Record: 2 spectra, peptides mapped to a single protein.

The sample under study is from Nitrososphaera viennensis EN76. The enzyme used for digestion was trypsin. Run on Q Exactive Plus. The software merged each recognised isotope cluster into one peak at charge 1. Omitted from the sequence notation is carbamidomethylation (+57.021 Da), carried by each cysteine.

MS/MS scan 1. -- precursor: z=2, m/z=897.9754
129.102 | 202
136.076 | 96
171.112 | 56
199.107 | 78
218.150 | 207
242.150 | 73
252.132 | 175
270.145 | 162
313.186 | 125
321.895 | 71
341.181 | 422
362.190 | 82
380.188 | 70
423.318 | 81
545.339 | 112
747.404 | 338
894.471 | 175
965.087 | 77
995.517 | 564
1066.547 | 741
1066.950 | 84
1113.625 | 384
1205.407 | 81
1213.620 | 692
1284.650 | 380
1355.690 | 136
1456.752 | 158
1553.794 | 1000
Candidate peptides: {"AGIPTAAFATFSDAQKAK": "99%"}
Matched peaks:
129.102 | 202 = y(1)-H2O
136.076 | 96 = none
171.112 | 56 = internal-GI
199.107 | 78 = internal-PT
218.150 | 207 = y(2)
242.150 | 73 = b(3)
252.132 | 175 = internal-PTA-H2O
270.145 | 162 = internal-PTA
313.186 | 125 = none
321.895 | 71 = none
341.181 | 422 = internal-PTAA
362.190 | 82 = none
380.188 | 70 = none
423.318 | 81 = none
545.339 | 112 = y(5)
747.404 | 338 = y(7)
894.471 | 175 = y(8)
965.087 | 77 = none
995.517 | 564 = y(9)
1066.547 | 741 = y(10)
1066.950 | 84 = none
1113.625 | 384 = none
1205.407 | 81 = none
1213.620 | 692 = y(11)
1284.650 | 380 = y(12)
1355.690 | 136 = y(13)
1456.752 | 158 = y(14)
1553.794 | 1000 = y(15)

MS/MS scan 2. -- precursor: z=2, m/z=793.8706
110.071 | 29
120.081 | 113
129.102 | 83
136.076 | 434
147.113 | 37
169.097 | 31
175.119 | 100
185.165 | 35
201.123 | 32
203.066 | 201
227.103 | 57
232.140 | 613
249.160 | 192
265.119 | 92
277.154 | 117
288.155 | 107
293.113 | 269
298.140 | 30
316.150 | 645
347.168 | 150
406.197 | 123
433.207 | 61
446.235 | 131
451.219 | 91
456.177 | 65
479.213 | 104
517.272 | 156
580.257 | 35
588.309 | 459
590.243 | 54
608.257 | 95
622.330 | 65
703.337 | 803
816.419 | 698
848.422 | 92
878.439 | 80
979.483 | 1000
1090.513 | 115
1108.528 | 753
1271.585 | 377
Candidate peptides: {"SDLYEYIDAAVDGR": "99%"}
Matched peaks:
110.071 | 29 = none
120.081 | 113 = none
129.102 | 83 = none
136.076 | 434 = imm. Y
147.113 | 37 = none
169.097 | 31 = none
175.119 | 100 = y(1)
185.165 | 35 = none
201.123 | 32 = none
203.066 | 201 = b(2)
227.103 | 57 = none
232.140 | 613 = y(2)
249.160 | 192 = internal-LY-CO
265.119 | 92 = internal-YE-CO
277.154 | 117 = internal-LY
288.155 | 107 = a(3)
293.113 | 269 = internal-YE
298.140 | 30 = b(3)-H2O
316.150 | 645 = b(3)
347.168 | 150 = y(3)
406.197 | 123 = internal-LYE
433.207 | 61 = none
446.235 | 131 = y(4)
451.219 | 91 = a(4)
456.177 | 65 = internal-YEY
479.213 | 104 = b(4)
517.272 | 156 = y(5)
580.257 | 35 = a(5)
588.309 | 459 = y(6)
590.243 | 54 = b(5)-H2O
608.257 | 95 = b(5)
622.330 | 65 = none
703.337 | 803 = y(7)
816.419 | 698 = y(8)
848.422 | 92 = none
878.439 | 80 = none
979.483 | 1000 = y(9)
1090.513 | 115 = y(10)-H2O
1108.528 | 753 = y(10)
1271.585 | 377 = y(11)

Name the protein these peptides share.
Phosphoribosylamine--glycine ligase (purD, A0A060HHQ0).

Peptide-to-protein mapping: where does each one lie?
AGIPTAAFATFSDAQKAK (160-177), SDLYEYIDAAVDGR (352-365).

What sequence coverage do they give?
The sequence coverage is 32 of 473 residues, equal to 7%.